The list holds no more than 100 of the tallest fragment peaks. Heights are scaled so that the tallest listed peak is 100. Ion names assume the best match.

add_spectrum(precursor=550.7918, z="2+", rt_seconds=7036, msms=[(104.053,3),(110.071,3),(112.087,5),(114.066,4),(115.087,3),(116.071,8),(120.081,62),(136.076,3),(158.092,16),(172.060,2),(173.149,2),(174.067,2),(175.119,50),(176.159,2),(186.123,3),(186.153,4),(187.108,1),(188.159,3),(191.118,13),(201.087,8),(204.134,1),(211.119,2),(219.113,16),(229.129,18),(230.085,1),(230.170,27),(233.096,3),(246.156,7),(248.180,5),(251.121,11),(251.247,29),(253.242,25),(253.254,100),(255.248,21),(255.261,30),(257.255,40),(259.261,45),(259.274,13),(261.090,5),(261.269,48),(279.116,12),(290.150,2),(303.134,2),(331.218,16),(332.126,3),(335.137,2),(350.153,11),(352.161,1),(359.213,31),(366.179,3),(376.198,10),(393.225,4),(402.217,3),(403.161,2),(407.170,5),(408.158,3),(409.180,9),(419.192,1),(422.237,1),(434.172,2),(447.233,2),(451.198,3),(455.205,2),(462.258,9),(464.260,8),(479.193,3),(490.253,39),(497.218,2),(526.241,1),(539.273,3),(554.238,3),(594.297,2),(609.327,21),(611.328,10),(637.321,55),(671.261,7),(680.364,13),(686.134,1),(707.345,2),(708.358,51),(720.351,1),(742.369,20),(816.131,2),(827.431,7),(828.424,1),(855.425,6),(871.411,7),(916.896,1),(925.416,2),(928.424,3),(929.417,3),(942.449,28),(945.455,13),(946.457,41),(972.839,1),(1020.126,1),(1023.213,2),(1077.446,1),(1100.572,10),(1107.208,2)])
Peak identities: 104.053: imm M, 112.087: imm R-NH3, 120.081: imm F, 158.092: y1-NH3, 175.119: y1, 229.129: y2-NH3, 230.170: intact tag, 246.156: y2, 290.150: int AFA, 331.218: a1, 350.153: int MFA, 359.213: b1, 366.179: int FAF, 376.198: y3-NH3, 393.225: y3, 447.233: y4-NH3, 462.258: a2, 464.260: y4, 490.253: b2, 497.218: int MFAF, 594.297: y5-NH3, 609.327: a3, 611.328: y5, 637.321: b3, 680.364: a4, 708.358: b4, 742.369: y6, 827.431: a5, 855.425: b5, 1100.572: parent
Match: (tmt)-EMFAFAR (confidence 99%)
PTMs: a TMT 6/10/11-plex tag on the N-terminus
Formula: C48[13C]4H78N11[15N]O12S
Monoisotopic mass: 1099.5687 Da
Precursor error: +0.3 ppm
Cleavages seen: 6 of 6
Observed mass: 1099.569 Da
Order not fixed by the main ion series: none

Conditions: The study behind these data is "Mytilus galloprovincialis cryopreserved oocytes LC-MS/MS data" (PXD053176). The sample under study is from Mytilus galloprovincialis. Experimental condition: material: oocytes; multiplexed conditions: seawater control, DMSO 1.5 M, ethylene glycol 1.5 M, each cryoprotectant with flash freezing or monitored slow freezing; fraction: 6. Proteolysis: trypsin. Mass spectrometer used: LTQ Orbitrap Elite.